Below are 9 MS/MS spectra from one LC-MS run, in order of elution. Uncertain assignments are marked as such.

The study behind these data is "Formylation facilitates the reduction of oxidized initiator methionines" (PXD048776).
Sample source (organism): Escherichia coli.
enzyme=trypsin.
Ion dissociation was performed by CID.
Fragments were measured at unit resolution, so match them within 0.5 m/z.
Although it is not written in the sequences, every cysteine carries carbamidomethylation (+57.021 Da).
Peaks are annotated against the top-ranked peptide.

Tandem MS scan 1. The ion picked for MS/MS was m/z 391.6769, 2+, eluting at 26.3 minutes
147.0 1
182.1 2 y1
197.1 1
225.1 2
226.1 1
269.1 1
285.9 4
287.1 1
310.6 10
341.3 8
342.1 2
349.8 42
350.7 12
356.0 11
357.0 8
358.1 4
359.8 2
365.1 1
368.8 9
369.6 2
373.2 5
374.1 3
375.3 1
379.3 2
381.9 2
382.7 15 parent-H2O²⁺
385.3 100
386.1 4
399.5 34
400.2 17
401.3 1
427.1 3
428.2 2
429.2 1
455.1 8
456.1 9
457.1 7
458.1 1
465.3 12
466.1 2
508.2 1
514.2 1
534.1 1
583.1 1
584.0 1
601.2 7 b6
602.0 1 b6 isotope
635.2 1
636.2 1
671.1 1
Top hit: FTHAGSY
Probability: 85%
Mods: none; Monoisotopic mass: 781.3395 Da; Explained intensity: 7%; Protein match: AMP nucleosidase (amn, P0AE13); Protein's organism: Escherichia coli

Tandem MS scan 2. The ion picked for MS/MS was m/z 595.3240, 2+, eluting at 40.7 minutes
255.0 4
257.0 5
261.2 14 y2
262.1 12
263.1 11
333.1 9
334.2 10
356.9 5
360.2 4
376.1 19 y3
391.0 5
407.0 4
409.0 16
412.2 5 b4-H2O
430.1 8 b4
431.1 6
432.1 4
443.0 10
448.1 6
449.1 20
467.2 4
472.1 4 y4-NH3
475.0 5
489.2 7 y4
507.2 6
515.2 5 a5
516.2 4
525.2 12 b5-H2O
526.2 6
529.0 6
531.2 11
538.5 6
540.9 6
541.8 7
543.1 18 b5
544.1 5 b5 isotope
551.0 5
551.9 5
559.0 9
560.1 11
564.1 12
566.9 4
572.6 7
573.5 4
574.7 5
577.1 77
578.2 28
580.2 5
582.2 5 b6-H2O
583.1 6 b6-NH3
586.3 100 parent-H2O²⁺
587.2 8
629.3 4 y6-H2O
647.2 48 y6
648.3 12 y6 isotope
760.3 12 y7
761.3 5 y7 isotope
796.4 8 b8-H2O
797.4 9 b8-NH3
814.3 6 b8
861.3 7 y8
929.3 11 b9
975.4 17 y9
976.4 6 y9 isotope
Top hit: LTNTLGTIN(deam)NK
Probability: 85%
Not ruled out: LTNTLGTINN(deam)K, 10%
Too few site-determining ions to place the modification firmly.
Mods: deamidation on N9; Monoisotopic mass: 1188.6350 Da; Explained intensity: 49%; Protein match: Putative oxidoreductase YgfK (ygfK, Q8XD75); Protein's organism: Escherichia coli

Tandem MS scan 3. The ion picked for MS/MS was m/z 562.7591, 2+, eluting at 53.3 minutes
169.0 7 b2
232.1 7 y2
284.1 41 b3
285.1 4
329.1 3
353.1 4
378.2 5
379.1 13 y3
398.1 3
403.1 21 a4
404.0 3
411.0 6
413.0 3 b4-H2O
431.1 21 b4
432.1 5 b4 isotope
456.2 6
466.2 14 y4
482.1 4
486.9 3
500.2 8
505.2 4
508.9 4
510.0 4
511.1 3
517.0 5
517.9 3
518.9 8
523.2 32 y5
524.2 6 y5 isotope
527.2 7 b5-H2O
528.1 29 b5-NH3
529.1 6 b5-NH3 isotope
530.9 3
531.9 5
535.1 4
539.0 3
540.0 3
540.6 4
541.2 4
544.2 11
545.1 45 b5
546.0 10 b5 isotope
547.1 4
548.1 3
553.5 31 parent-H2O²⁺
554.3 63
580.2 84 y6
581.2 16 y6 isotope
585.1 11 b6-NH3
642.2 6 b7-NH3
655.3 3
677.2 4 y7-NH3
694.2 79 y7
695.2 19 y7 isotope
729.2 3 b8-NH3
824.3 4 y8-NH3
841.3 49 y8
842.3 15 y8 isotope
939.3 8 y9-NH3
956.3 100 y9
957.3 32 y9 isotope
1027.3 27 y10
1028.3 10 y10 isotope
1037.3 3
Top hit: PADFNGGSFGR
Probability: 99%
Mods: none; Monoisotopic mass: 1123.5047 Da; Explained intensity: 80%; Protein match: Maltoporin (lamB, Q8X5W7); Protein's organism: Escherichia coli

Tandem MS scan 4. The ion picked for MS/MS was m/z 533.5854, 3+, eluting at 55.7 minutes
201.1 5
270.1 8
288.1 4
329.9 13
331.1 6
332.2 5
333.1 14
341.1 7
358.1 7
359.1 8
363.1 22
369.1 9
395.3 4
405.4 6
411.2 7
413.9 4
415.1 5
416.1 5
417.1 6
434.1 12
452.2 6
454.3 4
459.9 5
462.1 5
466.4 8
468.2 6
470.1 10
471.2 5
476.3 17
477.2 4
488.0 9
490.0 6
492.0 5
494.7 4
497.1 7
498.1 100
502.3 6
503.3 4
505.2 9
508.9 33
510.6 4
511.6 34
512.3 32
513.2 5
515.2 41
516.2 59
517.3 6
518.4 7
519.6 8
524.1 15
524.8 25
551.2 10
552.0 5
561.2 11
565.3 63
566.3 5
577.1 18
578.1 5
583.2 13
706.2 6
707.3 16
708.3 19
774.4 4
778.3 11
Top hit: unassigned

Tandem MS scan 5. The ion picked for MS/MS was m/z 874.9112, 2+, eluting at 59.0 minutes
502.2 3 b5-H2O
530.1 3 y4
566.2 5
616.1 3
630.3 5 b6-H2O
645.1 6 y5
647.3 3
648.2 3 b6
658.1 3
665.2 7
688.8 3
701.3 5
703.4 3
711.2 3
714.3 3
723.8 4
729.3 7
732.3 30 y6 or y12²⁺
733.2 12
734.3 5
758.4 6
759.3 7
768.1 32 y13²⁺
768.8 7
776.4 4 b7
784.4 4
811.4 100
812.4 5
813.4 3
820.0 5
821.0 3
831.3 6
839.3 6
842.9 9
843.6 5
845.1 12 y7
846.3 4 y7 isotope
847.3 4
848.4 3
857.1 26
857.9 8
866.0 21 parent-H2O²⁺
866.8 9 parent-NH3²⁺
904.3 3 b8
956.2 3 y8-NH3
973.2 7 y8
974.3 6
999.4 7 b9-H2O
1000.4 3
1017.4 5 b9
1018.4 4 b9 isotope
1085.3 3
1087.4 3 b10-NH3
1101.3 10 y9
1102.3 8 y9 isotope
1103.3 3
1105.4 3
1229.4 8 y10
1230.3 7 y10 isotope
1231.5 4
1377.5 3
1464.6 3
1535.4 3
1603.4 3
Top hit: TIASFQQQLSDM(diox)GYK
Probability: 85%
Mods: dioxidation on M12; Monoisotopic mass: 1747.8087 Da; Explained intensity: 39%; Protein match: Isocitrate lyase (aceA, P0A9G6); Protein's organism: Escherichia coli

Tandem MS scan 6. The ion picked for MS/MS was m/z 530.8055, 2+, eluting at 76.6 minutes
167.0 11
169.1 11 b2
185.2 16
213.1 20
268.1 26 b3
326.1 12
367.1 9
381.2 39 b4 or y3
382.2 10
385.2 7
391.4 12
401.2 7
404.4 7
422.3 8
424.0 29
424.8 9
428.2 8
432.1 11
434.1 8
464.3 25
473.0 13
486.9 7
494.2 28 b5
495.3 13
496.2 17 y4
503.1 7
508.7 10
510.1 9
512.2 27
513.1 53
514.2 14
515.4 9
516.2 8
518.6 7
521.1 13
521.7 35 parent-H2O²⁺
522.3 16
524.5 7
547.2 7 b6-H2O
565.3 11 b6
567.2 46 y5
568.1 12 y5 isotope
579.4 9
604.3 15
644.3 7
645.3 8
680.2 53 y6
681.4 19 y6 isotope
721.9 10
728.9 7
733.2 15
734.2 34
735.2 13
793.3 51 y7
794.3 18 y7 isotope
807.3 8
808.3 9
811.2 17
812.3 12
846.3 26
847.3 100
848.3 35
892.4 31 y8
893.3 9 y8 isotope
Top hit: (+26)-AAVLLADSFK
Probability: 70%

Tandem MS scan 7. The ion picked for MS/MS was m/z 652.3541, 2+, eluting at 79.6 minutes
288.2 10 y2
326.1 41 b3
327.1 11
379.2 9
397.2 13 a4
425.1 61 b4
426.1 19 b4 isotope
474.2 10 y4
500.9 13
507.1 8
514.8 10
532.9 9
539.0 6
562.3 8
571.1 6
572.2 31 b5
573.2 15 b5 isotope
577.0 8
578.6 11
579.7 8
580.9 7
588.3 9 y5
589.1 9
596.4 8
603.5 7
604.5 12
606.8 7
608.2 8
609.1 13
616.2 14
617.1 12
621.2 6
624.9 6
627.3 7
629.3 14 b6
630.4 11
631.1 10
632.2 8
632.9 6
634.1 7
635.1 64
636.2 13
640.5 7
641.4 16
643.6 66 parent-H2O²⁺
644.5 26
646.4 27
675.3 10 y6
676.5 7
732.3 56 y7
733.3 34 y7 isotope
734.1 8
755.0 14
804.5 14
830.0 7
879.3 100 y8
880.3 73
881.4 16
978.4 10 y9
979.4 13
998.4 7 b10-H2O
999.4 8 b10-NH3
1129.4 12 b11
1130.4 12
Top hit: (+26)-ADLVFGSNSVLR
Probability: 85%
Mods: an acetaldehyde adduct on the N-terminus; Monoisotopic mass: 1302.6932 Da; Explained intensity: 47%; Protein match: Catalase-peroxidase 1 (katG1, Q7A978); Protein's organism: Escherichia coli

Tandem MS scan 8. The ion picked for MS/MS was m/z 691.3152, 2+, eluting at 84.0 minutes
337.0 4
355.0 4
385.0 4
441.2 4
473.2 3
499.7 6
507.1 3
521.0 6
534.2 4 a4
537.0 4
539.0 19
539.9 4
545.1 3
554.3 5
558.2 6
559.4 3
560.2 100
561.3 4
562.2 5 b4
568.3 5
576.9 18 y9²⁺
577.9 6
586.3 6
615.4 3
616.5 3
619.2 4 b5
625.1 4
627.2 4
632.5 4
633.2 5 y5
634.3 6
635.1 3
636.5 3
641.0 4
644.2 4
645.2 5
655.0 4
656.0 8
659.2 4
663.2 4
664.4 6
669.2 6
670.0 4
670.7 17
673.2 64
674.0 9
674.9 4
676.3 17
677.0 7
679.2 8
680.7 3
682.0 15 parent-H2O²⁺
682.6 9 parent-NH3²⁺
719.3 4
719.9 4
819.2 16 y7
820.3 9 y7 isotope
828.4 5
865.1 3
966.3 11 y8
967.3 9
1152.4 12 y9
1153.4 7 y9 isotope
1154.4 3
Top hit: VEWFGEWENGK isolated at M+1
Probability: 80%

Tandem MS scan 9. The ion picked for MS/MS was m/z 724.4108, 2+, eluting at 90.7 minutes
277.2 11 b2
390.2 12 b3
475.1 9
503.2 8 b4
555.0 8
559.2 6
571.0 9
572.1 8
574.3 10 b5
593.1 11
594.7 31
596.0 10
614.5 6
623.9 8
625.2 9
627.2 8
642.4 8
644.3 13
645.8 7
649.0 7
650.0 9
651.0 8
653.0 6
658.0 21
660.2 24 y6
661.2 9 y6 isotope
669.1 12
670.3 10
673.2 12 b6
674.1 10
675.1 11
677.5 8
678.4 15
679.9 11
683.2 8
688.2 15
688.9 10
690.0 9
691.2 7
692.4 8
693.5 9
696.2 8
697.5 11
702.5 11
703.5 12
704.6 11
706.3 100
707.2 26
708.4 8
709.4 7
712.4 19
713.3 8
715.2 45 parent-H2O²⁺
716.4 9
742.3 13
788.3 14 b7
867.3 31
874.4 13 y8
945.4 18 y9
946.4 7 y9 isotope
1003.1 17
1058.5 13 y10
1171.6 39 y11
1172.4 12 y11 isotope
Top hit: (+26)-HILIAVDLSPESK
Probability: 75%